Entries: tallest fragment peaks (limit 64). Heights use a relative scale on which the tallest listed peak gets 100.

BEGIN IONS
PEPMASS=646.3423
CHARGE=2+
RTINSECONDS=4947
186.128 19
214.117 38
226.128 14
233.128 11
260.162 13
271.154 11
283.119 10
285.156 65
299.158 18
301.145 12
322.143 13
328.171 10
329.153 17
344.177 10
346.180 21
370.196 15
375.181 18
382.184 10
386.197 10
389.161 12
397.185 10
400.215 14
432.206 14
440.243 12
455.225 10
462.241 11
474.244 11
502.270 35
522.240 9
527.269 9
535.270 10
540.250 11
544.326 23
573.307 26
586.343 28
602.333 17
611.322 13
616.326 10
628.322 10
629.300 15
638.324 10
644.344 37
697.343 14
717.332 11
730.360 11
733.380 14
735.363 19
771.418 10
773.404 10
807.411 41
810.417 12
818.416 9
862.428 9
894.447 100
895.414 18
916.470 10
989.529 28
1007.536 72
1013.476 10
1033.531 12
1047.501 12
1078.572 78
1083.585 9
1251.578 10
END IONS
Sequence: NVALSYAAGVGGGR
Chance of being right: 0.99
Chemical formula: C55H90N18O18 | Error: +1.5 ppm | Explained intensity: 47% | Bond coverage: 8 of 13 | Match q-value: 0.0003 | Measured neutral mass: 1290.670 Da
Annotation: 894.447 y10 | 1078.572 y12 | 1007.536 y11 | 285.156 b3 | 807.411 y9 | 214.117 b2 | 644.344 y8 | 502.270 y6 | 989.529 y11-H2O | 573.307 y7 | 346.180 y4 | 329.153 y4-NH3 | 328.171 y4-H2O

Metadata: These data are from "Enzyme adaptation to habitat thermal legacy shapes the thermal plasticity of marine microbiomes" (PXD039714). Sediment microbial proteins extracted, stacking SDS-PAGE gel, in-gel trypsin digestion, C18 StageTip desalting, nanoLC C18 (75 µm x 15 cm) on TripleTOF 5600, searched against site metagenomes. Experimental condition: organism: marine sediment microbial community; material: marine sediment proteome. Proteolytic enzyme: trypsin. Instrument | TripleTOF 5600.